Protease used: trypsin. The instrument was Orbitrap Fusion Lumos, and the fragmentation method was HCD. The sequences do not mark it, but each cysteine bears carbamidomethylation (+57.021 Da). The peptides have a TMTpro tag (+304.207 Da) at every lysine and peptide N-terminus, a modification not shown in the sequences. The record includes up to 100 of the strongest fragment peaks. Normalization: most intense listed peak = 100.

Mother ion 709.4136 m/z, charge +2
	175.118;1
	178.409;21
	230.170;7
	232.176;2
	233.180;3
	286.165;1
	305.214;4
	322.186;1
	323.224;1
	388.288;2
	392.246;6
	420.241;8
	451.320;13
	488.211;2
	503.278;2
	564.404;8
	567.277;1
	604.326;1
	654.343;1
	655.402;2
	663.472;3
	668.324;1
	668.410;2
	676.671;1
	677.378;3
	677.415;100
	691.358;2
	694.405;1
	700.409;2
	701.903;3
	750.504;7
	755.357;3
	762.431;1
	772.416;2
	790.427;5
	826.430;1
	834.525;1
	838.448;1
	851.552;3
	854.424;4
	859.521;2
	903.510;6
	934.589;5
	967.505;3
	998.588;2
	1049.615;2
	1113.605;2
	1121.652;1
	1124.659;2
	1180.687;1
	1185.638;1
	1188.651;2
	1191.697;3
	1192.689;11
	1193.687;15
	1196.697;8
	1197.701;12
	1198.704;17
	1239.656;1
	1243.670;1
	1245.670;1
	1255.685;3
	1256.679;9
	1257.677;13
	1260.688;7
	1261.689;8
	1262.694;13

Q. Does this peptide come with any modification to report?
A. Yes. To report: oxidation on M2.

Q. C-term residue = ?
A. It is lysine (K).

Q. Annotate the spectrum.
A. 677.42 = precursor-CH4SO 2+, 451.32 = y1, 420.24 = b1, 564.40 = y2, 750.50 = y4, 392.25 = a1, 903.51 = b6-CH4SO, 934.59 = y6-CH4SO, 790.43 = b5-CH4SO, 854.42 = b5, 305.21 = intact tag, 967.51 = b6, 663.47 = y3, 851.55 = y5, 755.36 = b4, 998.59 = y6, 691.36 = b4-CH4SO, 700.41 = precursor-H2O 2+, 503.28 = b2-CH4SO, 834.53 = y5-NH3, 604.33 = b3-CH4SO, 668.32 = b3, 567.28 = b2, 826.43 = a5

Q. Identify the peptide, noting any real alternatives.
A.
1. DM(+15.99)TSVLK 99%

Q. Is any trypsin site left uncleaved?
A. No missed cleavages.